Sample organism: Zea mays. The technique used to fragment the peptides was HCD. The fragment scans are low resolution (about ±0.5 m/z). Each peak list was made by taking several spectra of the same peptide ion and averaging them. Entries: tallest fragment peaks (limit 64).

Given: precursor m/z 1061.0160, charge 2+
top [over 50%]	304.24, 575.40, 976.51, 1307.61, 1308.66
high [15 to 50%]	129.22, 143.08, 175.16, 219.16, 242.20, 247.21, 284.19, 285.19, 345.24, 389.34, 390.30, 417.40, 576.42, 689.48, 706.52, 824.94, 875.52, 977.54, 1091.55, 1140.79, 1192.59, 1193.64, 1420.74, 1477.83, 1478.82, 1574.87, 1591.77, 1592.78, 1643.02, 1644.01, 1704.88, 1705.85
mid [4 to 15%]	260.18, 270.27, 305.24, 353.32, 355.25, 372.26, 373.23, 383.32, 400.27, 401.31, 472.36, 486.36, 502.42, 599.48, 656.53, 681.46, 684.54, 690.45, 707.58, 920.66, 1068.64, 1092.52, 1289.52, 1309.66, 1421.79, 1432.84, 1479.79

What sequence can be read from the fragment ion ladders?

Precursor record: m/z 1061.0160 | charge 2+ | neutral mass 2120.017 Da.

y series, C-terminal residue first, counted from water plus a proton (19.018):
y1 175.16: +156.14 = R
y? 575.40: +400.24 = a gap, not read here
y? 689.48: +114.08 = N
y? 875.52: +186.04 = W
y? 976.51: +100.99 = T
y? 1091.55: +115.04 = D
y? 1192.59: +101.04 = T
y? 1307.61: +115.02 = D
y? 1420.74: +113.13 = L/I
y? 1477.83: +57.09 = G
y? 1591.77: +113.94 = N
y? 1704.88: +113.11 = L/I
From the end of the y ladder to the whole peptide (MH+): 416.14 = a gap, not read here

b ladder, starting at 1.007 for a proton, read from the N-terminus:
b2 247.21: +246.20 = a gap consistent with D + M, or F + V, or M(+15.99) + V
b3 304.24: +57.03 = G
b4 417.40: +113.16 = L/I
b? 1432.84: +1015.44 = a gap, not read here

That gives [gap 246.20]GLLNGLDTDTWN[gap 400.24]R; these steps do not settle the rest. Read L as L or I.

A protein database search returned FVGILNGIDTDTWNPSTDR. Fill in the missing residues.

FV accounts for the 246.20 gap (calc. 246.137).
PSTD accounts for the 400.24 gap (calc. 400.159).
Total: 2120.017 Da calculated, 2120.017 Da from the precursor.

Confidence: 0.99
Explained peaks: 175.16 y1+ | 219.16 a2+ | 247.21 b2+ | 304.24 b3+ | 373.23 y3-H2O+ | 389.34 a4+ | 400.27 b4-NH3+ | 417.40 b4+ | 502.42 a5+ | 575.40 y5+ | 576.42 y5+ isotope | 684.54 b7-NH3+ | 689.48 y6+ | 690.45 y6+ isotope | 875.52 y7+ | 976.51 y8+ | 977.54 y8+ isotope | 1091.55 y9+ | 1092.52 y9+ isotope | 1192.59 y10+ | 1193.64 y10+ isotope | 1289.52 y11-H2O+ | 1307.61 y11+ | 1308.66 y11+ isotope | 1420.74 y12+ | 1421.79 y12+ isotope | 1432.84 b13+ | 1477.83 y13+ | 1478.82 y13+ isotope | 1591.77 y14+ | 1592.78 y14+ isotope | 1704.88 y15+ | 1705.85 y15+ isotope